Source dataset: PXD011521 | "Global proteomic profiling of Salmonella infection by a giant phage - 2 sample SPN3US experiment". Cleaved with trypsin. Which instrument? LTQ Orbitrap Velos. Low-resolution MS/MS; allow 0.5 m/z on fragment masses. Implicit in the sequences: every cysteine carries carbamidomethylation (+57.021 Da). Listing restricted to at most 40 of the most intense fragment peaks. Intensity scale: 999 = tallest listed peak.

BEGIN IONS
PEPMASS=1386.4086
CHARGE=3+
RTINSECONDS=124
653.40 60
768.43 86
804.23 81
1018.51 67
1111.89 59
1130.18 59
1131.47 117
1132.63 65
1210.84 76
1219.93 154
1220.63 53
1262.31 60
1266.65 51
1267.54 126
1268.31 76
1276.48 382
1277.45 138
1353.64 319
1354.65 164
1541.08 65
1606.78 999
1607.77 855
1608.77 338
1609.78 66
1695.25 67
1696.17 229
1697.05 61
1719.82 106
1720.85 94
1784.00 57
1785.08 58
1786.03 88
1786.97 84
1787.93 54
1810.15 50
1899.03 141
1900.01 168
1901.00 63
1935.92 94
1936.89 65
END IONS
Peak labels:
b_7 768.43
y_15++ 804.23
y_9 1018.51
b_22++ 1111.89
y_21++ 1130.18
b_24-H2O++ 1210.84
b_24++ 1219.93
y_11 1266.65
b_25-H2O++ or b_25-NH3++ 1267.54
b_25++ 1276.48
y_12 1353.64
y_12 iso1 1354.65
y_30++ 1541.08
y_15 1606.78
y_15 iso1 1607.77
y_33++ 1695.25
y_16 1719.82
y_16 iso1 1720.85
b_18 1786.03
b_18 iso1 1786.97
b_19 or b_37++ 1899.03
y_18 1935.92
y_18 iso1 1936.89
Potential peptides:
* LPTEVEVPVIGGHSGVTILPLLSQ[Deamidated]IPGVSFTEQEAAELTK 0.65
* LPTEVEVPVIGGHSGVTILPLLSQIPGVSFTEQ[Deamidated]EAAELTK 0.05
The fragments leave the site open.
Measured neutral mass: 4156.204 Da